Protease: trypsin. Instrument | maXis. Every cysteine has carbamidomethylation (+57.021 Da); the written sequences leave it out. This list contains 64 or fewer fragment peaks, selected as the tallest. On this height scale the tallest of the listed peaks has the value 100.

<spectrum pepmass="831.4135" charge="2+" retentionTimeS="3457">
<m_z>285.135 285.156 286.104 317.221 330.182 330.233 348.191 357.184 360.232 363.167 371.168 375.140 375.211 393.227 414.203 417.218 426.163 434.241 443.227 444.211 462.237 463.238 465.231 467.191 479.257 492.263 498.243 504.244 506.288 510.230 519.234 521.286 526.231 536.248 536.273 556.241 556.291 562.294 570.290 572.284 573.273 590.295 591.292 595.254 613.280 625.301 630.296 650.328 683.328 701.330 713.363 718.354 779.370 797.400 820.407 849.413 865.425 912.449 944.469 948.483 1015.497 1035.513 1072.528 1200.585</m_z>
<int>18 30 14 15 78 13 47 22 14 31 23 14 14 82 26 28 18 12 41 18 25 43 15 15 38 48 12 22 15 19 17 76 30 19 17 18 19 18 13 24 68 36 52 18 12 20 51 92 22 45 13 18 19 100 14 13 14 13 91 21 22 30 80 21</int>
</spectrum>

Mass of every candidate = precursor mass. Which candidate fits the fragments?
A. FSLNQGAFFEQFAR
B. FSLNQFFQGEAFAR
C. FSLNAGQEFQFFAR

A, that is, FSLNQGAFFEQFAR. Ion types: b and y; matched: 13 for A, 8 for B and 8 for C.

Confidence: 0.99
Peak annotations: 330.18 b3-18; 348.19 b3; 371.17 NQGA internal; 393.23 y3; 434.24 a4; 443.23 SLNQ internal; 462.24 b4; 521.29 y4; 572.28 b5-18; 573.27 b5-17; 590.30 b5; 630.30 b6-17; 650.33 y5; 701.33 b7-17; 718.35 b7; 797.40 y6; 865.43 b8; 944.47 y7; 1015.50 y8; 1072.53 y9; 1200.59 y10